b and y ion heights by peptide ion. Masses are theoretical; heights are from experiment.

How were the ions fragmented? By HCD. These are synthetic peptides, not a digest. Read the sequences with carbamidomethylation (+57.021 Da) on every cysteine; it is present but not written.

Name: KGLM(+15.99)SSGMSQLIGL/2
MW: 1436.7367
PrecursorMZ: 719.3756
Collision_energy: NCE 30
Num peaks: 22
132.102 9 y1
186.124 1 b2
189.123 17 y2
299.208 2 b3
302.207 24 y3
339.168 2 b7^2
404.688 10 b8^2
415.292 4 y4
446.243 6 b4
448.204 20 b9^2
512.234 41 b10^2
533.275 3 b5
568.776 60 b11^2
620.307 4 b6
625.318 6 b12^2
677.329 13 b7
808.369 33 b8
895.401 11 b9
1023.460 100 b10
1136.544 89 b11
1249.628 5 b12
1306.649 2 b13

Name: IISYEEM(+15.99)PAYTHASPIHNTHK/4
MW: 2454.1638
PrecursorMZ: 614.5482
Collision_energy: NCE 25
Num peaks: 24
147.113 1 y1
227.175 42 b2
314.207 7 b3
423.733 1 y7^2
525.267 8 y14^3
571.297 4 y10^2
574.279 5 y15^3
617.293 4 y16^3
621.821 5 y11^2
636.321 2 y5
660.307 13 y17^3
703.352 11 y12^2
714.662 26 y18^3
738.871 3 y13^2
743.672 100 y19^3
781.367 9 y20^3
787.397 96 y14^2
846.458 5 y7
860.915 24 y15^2
882.391 1 b7
925.436 34 y16^2
933.490 1 y8
989.957 47 y17^2
1071.489 1 y18^2

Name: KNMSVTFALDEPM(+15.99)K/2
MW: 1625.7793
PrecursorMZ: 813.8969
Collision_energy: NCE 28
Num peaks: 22
147.113 17 y1
243.145 17 b2
374.186 17 b3
391.201 100 y3
520.244 42 y4
560.286 33 b5
635.271 25 y5
661.334 17 b6
748.355 17 y6
808.402 17 b7
819.392 25 y7
879.439 8 b8
966.460 33 y8
992.523 17 b9
1067.508 67 y9
1107.550 50 b10
1166.576 17 y10
1236.593 42 b11
1253.608 33 y11
1384.649 25 y12
1480.681 8 b13
1498.692 33 y13

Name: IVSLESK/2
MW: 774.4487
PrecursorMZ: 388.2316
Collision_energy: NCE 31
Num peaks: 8
147.113 13 y1
213.160 21 b2
234.145 56 y2
300.192 3 b3
363.187 33 y3
476.271 13 y4
563.304 100 y5
662.372 38 y6

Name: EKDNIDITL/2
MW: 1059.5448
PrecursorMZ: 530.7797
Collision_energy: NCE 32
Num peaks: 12
132.102 49 y1
233.150 100 y2
258.145 5 b2
346.234 1 y3
358.167 4 b6^2
373.172 6 b3
465.232 2 b8^2
487.215 5 b4
600.299 11 b5
715.326 53 b6
828.410 21 b7
929.457 5 b8

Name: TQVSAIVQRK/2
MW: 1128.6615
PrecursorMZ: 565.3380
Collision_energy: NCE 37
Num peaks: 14
147.113 2 y1
230.114 100 b2
303.214 4 y2
329.182 9 b3
357.735 2 y6^2
401.251 4 y7^2
416.214 1 b4
431.272 7 y3
450.785 3 y8^2
530.341 19 y4
643.425 18 y5
714.462 20 y6
801.494 77 y7
900.562 65 y8

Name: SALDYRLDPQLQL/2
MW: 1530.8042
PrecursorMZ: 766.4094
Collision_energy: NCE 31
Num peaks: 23
132.102 3 y1
159.076 16 b2
260.160 27 y2
272.160 8 b3
373.245 9 y3
387.187 8 b4
467.735 2 b8^2
516.261 4 b9^2
580.291 23 b10^2
598.356 19 y5
636.833 14 b11^2
700.862 3 b12^2
706.352 9 b6
819.436 9 b7
934.463 100 b8
982.568 3 y8
1031.516 6 b9
1145.631 5 y9
1159.574 58 b10
1260.658 6 y10
1272.658 43 b11
1373.742 2 y11
1400.717 2 b12

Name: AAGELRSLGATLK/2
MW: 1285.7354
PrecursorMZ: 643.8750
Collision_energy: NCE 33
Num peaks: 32
143.081 17 b2
147.113 100 y1
200.103 7 b3
260.197 56 y2
329.146 10 b4
361.245 23 y3
399.727 1 b8^2
428.238 8 b9^2
432.282 5 y4
442.230 2 b5
463.756 6 b10^2
479.806 24 y9^2
489.303 13 y5
514.280 12 b11^2
544.327 2 y10^2
570.822 1 b12^2
572.838 19 y11^2
598.331 8 b6
602.387 3 y6
608.356 15 y12^2
685.363 5 b7
689.419 8 y7
798.447 11 b8
845.520 5 y8
855.468 16 b9
926.505 40 b10
958.604 6 y9
1027.553 77 b11
1087.647 1 y10
1140.637 43 b12
1144.668 10 y11
1215.706 2 y12

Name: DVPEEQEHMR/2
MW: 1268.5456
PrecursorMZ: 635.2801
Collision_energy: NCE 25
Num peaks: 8
215.103 3 b2
306.159 1 y2
443.218 1 y3
528.232 100 y8^2
577.767 3 y9^2
829.362 3 y6
958.405 2 y7
1055.458 11 y8

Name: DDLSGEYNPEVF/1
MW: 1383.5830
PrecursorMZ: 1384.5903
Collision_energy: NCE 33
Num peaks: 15
166.086 13 y1
231.061 9 b2
265.155 27 y2
344.145 39 b3
394.197 4 y3
431.177 34 b4
488.199 13 b5
491.250 100 y4
605.293 11 y5
617.241 67 b6
780.305 30 b7
894.348 14 b8
991.400 3 b9
1120.443 3 b10
1219.511 3 b11

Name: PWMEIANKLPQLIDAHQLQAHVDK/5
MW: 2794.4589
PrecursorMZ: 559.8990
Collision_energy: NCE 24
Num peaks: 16
284.139 29 b2
382.872 29 y10^3
458.909 14 y12^3
538.286 14 y9^2
542.286 29 b9^2
544.222 29 b4
571.641 100 y15^3
573.804 14 y10^2
631.318 86 y11^2
654.842 29 b11^2
657.307 14 b5
687.860 57 y12^2
690.048 29 y18^3
711.384 29 b12^2
713.727 29 y19^3
744.402 43 y13^2

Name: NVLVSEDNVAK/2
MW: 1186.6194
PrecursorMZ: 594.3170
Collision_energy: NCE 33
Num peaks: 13
147.113 4 y1
214.119 100 b2
218.150 10 y2
317.218 5 y3
327.203 54 b3
426.271 3 b4
431.261 14 y4
546.288 9 y5
675.331 8 y6
757.373 4 b7
762.363 63 y7
861.431 50 y8
974.515 57 y9

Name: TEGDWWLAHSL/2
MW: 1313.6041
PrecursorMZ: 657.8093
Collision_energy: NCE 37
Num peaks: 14
110.071 53 Imm-H
132.102 8 y1
219.134 10 y2
231.098 88 b2
288.119 14 b3
356.193 100 y3
403.146 19 b4
427.230 49 y4
540.314 35 y5
589.225 5 b5
726.393 27 y6
912.473 12 y7
1027.500 3 y8
1084.521 16 y9

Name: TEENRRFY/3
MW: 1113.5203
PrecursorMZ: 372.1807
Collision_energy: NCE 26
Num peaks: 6
182.081 5 y1
231.098 3 b2
378.201 8 y5^2
442.722 55 y6^2
467.230 4 b7^2
507.244 100 y7^2